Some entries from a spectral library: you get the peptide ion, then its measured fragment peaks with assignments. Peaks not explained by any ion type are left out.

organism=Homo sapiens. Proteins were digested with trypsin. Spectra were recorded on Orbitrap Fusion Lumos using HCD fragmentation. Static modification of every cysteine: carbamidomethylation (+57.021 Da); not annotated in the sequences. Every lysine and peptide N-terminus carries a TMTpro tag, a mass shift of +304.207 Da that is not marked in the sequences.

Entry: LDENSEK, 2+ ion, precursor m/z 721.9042
305.214 56 cleaved tag
390.303 23 a1
418.298 70 b1
451.320 78 y1
533.325 100 b2
580.362 26 y2
634.373 8 a3
662.368 39 b3
667.395 49 y3
712.898 24 precursor-H2O 2+
713.391 32 precursor-NH3 2+
748.415 9 a4
776.411 56 b4
781.438 50 y4
835.448 11 a5
863.443 33 b5
892.469 15 y5-H2O
910.480 75 y5
964.490 12 a6
974.474 13 b6-H2O
992.486 70 b6
1025.507 74 y6
Estimated probability: 99%

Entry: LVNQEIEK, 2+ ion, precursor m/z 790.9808
305.214 45 cleaved tag
390.303 29 a1
418.298 100 b1
451.319 67 y1
517.366 50 b2
580.362 46 y2
631.410 26 b3
693.446 34 y3
759.468 19 b4
822.489 16 y4
888.510 42 b5
1001.594 22 b6
1064.591 20 y6
1163.658 17 y7
Estimated probability: 99%

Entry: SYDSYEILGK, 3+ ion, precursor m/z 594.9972
136.075 49 immonium Y
293.113 8 int. YE
305.214 4 cleaved tag
311.216 1 y3 2+
392.246 6 b1
451.320 17 y1
508.341 100 y2
555.309 6 b2
621.425 37 y3
670.337 26 b3
729.373 2 a4
734.509 7 y4
739.358 26 b4-H2O
757.369 56 b4
863.551 2 y5
892.437 7 a5
902.422 5 b5-H2O
920.432 31 b5
1021.479 10 a6
1031.464 2 b6-H2O
1049.474 84 b6
1134.562 2 a7
1162.558 8 b7
Estimated probability: 99%

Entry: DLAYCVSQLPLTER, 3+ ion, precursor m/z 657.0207
136.075 84 immonium Y
175.118 19 y1
183.149 20 int. LP-CO
211.144 11 int. LP
216.097 10 int. SQ
305.214 11 cleaved tag
405.209 8 y3
420.241 18 b1
518.293 6 y4
533.325 32 b2
576.367 6 a3
598.319 11 y5-NH3
604.362 100 b3
615.345 91 y5
728.428 28 y6
767.425 56 b4
856.488 14 y7
899.462 8 a5
927.455 21 b5
943.519 55 y8
1042.588 18 y9
1202.616 8 y10
Estimated probability: 99%